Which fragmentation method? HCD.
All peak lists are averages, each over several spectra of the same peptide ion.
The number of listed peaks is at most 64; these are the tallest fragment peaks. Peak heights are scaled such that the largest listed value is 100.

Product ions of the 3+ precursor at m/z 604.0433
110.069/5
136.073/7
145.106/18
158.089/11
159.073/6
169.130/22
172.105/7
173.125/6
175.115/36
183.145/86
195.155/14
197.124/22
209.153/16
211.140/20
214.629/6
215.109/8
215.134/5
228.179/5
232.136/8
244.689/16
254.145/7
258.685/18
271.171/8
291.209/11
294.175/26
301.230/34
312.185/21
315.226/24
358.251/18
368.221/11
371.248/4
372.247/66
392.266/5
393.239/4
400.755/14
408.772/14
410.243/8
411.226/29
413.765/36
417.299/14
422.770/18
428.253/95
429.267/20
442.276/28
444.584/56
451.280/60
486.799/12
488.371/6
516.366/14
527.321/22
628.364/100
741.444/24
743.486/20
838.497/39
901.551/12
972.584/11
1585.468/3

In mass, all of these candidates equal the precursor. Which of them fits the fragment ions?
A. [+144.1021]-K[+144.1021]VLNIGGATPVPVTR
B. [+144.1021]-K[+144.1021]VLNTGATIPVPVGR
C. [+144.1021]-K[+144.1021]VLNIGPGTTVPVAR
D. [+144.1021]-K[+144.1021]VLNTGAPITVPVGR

D
Match counts for b and y ions: 8 for A, 18 for B, 10 for C and 20 for D.

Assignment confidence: confident
What each peak is:
m/z 145.106: intact tag
m/z 158.089: y1-NH3
m/z 159.073: int(TG)
m/z 169.130: int(VP-CO)
m/z 175.115: y1
m/z 183.145: int(PI-CO)
m/z 197.124: int(VP)
m/z 209.153: b1(2+)
m/z 211.140: int(PI)
m/z 214.629: y4(2+)
m/z 215.109: y2-NH3
m/z 215.134: int(IT)
m/z 232.136: y2
m/z 254.145: int(PVG)
m/z 258.685: b2(2+)
m/z 294.175: int(PIT-H2O)
m/z 312.185: int(PIT)
m/z 315.226: b3(2+)
m/z 372.247: b4(2+)
m/z 410.243: y4-H2O
m/z 411.226: y4-NH3
m/z 413.765: b5-H2O(2+)
m/z 417.299: b1
m/z 422.770: b5(2+)
m/z 428.253: y4
m/z 442.276: b6-H2O(2+)
m/z 451.280: b6(2+)
m/z 486.799: b7(2+)
m/z 488.371: a2
m/z 516.366: b2
m/z 527.321: y5
m/z 628.364: y6
m/z 741.444: y7
m/z 743.486: b4
m/z 838.497: y8
m/z 901.551: b6
m/z 972.584: b7